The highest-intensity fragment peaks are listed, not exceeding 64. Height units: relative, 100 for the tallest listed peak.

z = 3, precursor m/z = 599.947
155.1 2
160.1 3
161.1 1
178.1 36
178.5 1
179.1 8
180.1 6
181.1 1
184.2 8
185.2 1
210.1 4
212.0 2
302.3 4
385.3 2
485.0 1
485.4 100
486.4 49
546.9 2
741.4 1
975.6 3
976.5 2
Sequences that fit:
1. PGFAPSHEPHHC(cam)TPAR	very weak
2. DVPGDRTSIDLTHEEN	very weak
Fragment matches (top candidate): b2+ 155.1 | b3+ 302.3 | y6+ 741.4 | y8+ 975.6 | y8+ isotope 976.5

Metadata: The proteins had been digested by trypsin. The experiment used HCD for fragmentation. Expect fragment mass errors of up to 0.5 m/z.